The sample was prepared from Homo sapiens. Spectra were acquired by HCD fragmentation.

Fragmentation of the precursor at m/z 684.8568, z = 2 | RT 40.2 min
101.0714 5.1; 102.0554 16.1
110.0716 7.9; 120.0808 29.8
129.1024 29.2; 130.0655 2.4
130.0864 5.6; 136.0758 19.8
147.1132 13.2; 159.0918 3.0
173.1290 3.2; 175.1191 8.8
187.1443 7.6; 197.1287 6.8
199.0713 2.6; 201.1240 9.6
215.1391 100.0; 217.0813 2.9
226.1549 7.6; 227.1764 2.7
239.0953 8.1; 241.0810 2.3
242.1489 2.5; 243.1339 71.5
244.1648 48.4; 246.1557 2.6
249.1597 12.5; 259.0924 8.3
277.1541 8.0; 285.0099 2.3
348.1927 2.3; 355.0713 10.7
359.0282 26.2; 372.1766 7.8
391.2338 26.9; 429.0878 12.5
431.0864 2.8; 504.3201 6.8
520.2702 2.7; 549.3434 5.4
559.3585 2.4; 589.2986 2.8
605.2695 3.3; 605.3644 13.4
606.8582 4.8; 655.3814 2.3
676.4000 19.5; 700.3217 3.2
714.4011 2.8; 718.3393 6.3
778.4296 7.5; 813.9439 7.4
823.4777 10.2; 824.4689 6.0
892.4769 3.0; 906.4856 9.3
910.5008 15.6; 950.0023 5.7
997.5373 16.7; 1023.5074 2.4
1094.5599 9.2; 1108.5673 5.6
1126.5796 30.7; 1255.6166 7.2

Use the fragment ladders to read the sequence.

The 2+ precursor ion, m/z 684.8568, has neutral mass 1367.699 Da.

The y series goes from the C-terminus, and its starting value is water plus a proton (19.018):
y1 147.1132: +128.0954 = K
y2 244.1648: +97.0516 = P
y3 391.2338: +147.0690 = F
y4 504.3201: +113.0863 = L/I
y5 605.3644: +101.0443 = T
y6 676.4000: +71.0356 = A
y7 823.4777: +147.0777 = F
y8 910.5008: +87.0231 = S
y9 997.5373: +87.0365 = S
y10 1126.5796: +129.0423 = E
y11 1255.6166: +129.0370 = E
The whole peptide (MH+) lies 113.09 above the last y ion, matching L/I

b series, read from the N-terminus, starting from a proton (1.007):
b2 243.1339: +242.1266 = tentatively E + L/I, or K + N, order unknown
b3 372.1766: +129.0427 = E

Spectrum assigned to LEESSFATLFPK (calc. 1367.697 Da). Caveat: nothing in these steps tells L from I.

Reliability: 0.99
Peak identities: 215.1391 (a2), 243.1339 (b2), 244.1648 (y2), 1126.5796 (y10), 120.0808 (imm(F)), 129.1024 (y1-18), 391.2338 (y3), 676.4000 (y6), 997.5373 (y9), 102.0554 (imm(E)), 910.5008 (y8), 605.3644 (y5), 147.1132 (y1), 823.4777 (y7), 259.0924 (int(EE)), 372.1766 (b3), 226.1549 (y2-18), 1255.6166 (y11), 504.3201 (y4), 130.0864 (y1-17), 1108.5673 (y10-18), 217.0813 (int(ES)), 199.0713 (int(ES-18)), 241.0810 (int(EE-18))